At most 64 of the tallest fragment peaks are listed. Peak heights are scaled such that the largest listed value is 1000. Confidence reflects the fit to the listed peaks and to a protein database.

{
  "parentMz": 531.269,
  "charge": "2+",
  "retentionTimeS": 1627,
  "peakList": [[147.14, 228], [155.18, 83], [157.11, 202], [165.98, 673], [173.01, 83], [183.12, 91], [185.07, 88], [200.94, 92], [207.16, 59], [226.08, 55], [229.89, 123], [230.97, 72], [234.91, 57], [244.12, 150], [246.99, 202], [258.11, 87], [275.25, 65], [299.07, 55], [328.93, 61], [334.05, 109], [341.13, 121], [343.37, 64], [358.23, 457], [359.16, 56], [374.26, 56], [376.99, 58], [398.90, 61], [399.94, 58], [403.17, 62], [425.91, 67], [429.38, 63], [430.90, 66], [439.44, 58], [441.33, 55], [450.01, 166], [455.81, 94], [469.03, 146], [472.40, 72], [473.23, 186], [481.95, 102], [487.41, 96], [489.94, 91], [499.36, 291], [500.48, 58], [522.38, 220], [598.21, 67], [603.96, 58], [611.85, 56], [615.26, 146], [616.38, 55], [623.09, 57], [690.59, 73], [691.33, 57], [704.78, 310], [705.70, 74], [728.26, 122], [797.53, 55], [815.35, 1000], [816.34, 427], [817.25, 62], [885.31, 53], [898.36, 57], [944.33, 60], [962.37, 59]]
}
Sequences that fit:
1. VM[+15.9949]SLQEPNK [99%]
PTMs: oxidation on M2 | Chemical formula: C44H76N12O16S | Calculated monoisotopic mass: 1060.5223 Da | Cleavages seen: 7 of 8 | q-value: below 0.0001 | From protein: Tryptophan--tRNA ligase (trpS, D6GSQ9) | Residues: 186-194 | Measured neutral mass: 1060.523 Da | Residues whose order the peaks leave open: P7-N8
Identified fragments: 147.14 is y1+, 244.12 is y2-NH3+ or y4++, 246.99 is b2+, 334.05 is b3+, 341.13 is y3-NH3+, 358.23 is y3+, 359.16 is y3+ 13C, 481.95 is y8++, 487.41 is y4+, 522.38 is precursor-H2O++, 598.21 is y5-NH3+, 615.26 is y5+, 616.38 is y5+ 13C, 728.26 is y6+, 815.35 is y7+, 816.34 is y7+ 13C, 898.36 is b8-NH3+, 944.33 is y8-H2O+, 962.37 is y8+

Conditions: Sampled organism(s): Filifactor alocis. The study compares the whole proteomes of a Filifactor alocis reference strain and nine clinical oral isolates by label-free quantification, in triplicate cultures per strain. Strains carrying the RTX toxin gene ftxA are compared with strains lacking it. Plate-grown cells (FAA, anaerobic, 3 days) suspended in PBS, digested with PreOmics iST kit; nano-LC C18 (EASY-Spray) 110 min gradient, Orbitrap Fusion DDA, HCD ion trap MS/MS; pooled reference sample for Progenesis label-free quantification. Recorded for this sample: material: cells; medium: fastidious anaerobe agar; time: 3 days; extract: tryptic digest (PreOmics iST). Enzyme: trypsin. MS/MS on Orbitrap Fusion, fragmentation by HCD. Low-resolution MS/MS; allow 0.5 m/z on fragment masses.